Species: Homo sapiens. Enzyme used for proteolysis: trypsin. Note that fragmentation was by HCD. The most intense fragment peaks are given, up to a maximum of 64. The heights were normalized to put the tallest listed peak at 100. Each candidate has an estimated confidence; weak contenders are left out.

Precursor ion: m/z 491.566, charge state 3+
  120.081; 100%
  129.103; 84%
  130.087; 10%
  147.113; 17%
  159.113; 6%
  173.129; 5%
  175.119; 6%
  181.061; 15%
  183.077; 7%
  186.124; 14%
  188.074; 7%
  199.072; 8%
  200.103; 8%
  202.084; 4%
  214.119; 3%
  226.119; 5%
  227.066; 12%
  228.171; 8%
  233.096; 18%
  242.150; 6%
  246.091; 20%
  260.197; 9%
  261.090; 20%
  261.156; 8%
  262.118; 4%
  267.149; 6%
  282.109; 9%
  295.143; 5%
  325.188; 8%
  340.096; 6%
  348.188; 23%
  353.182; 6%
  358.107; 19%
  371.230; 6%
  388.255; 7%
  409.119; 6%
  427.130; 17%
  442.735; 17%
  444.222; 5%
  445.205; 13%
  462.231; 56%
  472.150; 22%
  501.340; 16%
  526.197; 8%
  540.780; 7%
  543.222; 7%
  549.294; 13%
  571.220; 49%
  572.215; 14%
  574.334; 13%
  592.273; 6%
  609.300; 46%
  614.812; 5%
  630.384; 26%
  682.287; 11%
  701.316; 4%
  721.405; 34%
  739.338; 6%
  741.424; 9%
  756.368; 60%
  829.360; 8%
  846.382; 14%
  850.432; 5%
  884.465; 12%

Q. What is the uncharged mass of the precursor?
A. 1471.676 Da, where the mass equals 3 times (m/z − 1.00728).

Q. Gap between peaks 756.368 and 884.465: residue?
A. Measured gap 128.097 versus residue mass 128.095: a match to lysine (K).

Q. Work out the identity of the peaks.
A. 120.081 is immonium F; 129.103 is y1-H2O; 130.087 is y1-NH3; 147.113 is y1; 186.124 is internal NV-CO; 202.084 is internal NS; 214.119 is internal NV; 227.066 is b2-H2O; 228.171 is internal VK; 246.091 is internal MN; 261.156 is y2; 262.118 is internal FN; 267.149 is internal FF-CO; 295.143 is internal FF; 348.188 is y3; 358.107 is b3-H2O; 442.735 is y7++; 444.222 is y4-H2O; 445.205 is y4-NH3; 462.231 is y4; 472.150 is b4-H2O; 540.780 is y9-NH3++; 549.294 is y9++; 571.220 is b5-H2O; 592.273 is y5-NH3; 609.300 is y5; 614.812 is y10++; 739.338 is y6-NH3; 756.368 is y6; 846.382 is b7-H2O; 884.465 is y7

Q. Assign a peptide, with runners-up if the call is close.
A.
1) EDMNVKFFNSNK [0.99]

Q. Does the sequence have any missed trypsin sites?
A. After K6; 1 in total.

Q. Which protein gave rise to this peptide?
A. Interferon gamma (IFNG, P01579), residues 98 to 109.